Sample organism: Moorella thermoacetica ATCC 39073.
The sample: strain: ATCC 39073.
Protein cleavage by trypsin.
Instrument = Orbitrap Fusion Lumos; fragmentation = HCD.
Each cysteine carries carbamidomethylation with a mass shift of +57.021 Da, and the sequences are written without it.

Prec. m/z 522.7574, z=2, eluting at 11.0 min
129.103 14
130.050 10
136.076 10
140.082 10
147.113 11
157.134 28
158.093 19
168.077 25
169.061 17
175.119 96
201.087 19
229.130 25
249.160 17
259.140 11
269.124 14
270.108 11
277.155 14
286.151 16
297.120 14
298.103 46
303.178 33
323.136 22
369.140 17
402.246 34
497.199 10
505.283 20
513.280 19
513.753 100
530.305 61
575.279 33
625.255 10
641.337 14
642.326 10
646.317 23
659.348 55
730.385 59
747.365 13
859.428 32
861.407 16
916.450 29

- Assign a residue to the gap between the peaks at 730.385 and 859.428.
  They sit 129.043 apart, and that matches glutamate (E) (residue mass 129.043).

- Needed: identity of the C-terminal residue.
  That is arginine (R).

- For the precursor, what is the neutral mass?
  First m/z − 1.00728, then × 2: 1043.500 Da.

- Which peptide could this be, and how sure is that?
  1) QGEAEQVQR (prob. 99%)

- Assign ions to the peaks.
  513.753 parent-H2O(2+); 175.119 y1; 530.305 y4; 730.385 y6; 659.348 y5; 298.103 b3-NH3; 402.246 y3; 303.178 y2; 859.428 y7; 916.450 y8; 168.077 b2-H2O; 513.280 y4-NH3; 158.093 a2; 201.087 int. EA; 369.140 b4-NH3; 169.061 b2-NH3; 286.151 y2-NH3; 297.120 b3-H2O; 641.337 y5-H2O; 625.255 b6-H2O; 497.199 b5-H2O; 642.326 y5-NH3

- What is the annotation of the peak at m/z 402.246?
  m/z: 402.246 | Ion: y3 | Description: the last 3 residues (VQR), charge 1+

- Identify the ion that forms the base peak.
  m/z: 513.753 | Ion: parent-H2O(2+) | Description: the whole peptide after loss of water

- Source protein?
  GMP synthase [glutamine-hydrolyzing] (guaA, Q2RGP2), residues 261 to 269 (not unique: other genes encoding it, 2).

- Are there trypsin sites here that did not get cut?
  No missed sites.